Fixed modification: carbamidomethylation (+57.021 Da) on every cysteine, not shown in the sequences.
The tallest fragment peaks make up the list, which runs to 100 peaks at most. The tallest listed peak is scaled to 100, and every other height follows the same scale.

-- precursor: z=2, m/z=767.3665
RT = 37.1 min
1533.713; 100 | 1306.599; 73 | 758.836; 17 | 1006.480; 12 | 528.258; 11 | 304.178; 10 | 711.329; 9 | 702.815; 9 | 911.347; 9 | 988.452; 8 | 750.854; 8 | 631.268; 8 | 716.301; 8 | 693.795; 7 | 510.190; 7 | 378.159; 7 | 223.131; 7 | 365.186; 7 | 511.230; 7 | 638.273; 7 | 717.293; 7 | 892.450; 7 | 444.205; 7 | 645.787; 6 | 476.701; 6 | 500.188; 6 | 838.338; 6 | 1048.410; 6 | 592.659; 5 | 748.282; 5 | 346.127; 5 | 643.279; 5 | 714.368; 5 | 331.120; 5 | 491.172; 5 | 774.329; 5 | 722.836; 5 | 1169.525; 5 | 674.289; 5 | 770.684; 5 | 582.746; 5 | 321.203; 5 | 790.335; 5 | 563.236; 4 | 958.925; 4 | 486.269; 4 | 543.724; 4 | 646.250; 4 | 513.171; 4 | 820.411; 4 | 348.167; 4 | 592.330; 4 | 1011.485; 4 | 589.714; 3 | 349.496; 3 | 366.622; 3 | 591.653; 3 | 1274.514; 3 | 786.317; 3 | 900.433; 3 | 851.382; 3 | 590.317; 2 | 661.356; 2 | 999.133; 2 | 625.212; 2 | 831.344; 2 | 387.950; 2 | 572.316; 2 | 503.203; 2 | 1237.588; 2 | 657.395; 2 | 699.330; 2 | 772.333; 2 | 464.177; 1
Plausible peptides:
  LNHYDETASQDLK - confident, 99%
Formula: C65H100N18O25; Precursor mass error: +5.0 ppm; Bond coverage: 8 of 12; Source protein: Protein fmp32, mitochondrial (fmp32, O14042); Protein's organism: Schizosaccharomyces pombe; Observed mass: 1532.718 Da
Fragment matches:
- 590.317: y5
- 661.356: y6
- 1006.480: y9
- 1169.525: y10
- 1306.599: y11
- 528.258: b4
- 643.279: b5
- 772.333: b6
- 1274.514: b11
- 988.452: y9-18
- 348.167: b3-17
- 511.230: b4-17
- 378.159: b6-17^2+
- 758.836: p-17^2+
- 346.127: internal-DET

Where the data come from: Sample: Schizosaccharomyces pombe 927. Sample conditions: material: mitochondria; extract: anti-cMyc immunoprecipitate. Enzyme: trypsin. Spectra from timsTOF Pro.